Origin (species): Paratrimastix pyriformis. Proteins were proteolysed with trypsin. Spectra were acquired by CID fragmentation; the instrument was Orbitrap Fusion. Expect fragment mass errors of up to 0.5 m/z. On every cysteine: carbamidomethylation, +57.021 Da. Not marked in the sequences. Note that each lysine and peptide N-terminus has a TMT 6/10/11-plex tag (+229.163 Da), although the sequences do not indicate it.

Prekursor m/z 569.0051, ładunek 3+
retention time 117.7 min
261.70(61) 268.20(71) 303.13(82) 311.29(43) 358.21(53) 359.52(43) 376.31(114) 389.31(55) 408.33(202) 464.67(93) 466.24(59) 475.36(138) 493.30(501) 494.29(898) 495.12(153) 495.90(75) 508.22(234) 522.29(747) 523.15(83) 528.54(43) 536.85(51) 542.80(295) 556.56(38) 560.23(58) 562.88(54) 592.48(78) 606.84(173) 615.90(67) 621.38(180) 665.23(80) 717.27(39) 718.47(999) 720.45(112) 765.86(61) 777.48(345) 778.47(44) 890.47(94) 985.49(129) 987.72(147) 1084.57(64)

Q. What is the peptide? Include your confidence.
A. DYPLPLGVVPHLR, 0.99

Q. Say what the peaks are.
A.
261.70 → y4++
303.13 → b3++
311.29 → y5++
389.31 → y7++
408.33 → b5++ or y3-NH3
464.67 → b6++
493.30 → b7++
494.29 → y9++
508.22 → b2
522.29 → y4
523.15 → y4 iso1
542.80 → b8++
592.48 → b9++
621.38 → y5
718.47 → b4
720.45 → y6
765.86 → b12++
777.48 → y7
778.47 → y7 iso1
890.47 → y8
985.49 → b7
987.72 → y9
1084.57 → b8

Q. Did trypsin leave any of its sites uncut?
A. No, none.

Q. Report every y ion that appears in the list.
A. y4, y5, y6, y7, y8 and y9.

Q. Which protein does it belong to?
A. FMP27/BLTP2/Hobbit GFWDK motif-containing RBG unit domain-containing protein (PAPYR_8080, A0ABQ8UFG2), residues 1411 to 1423.

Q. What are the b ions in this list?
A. b2, b3, b4, b6, b7, b8, b9 and b12.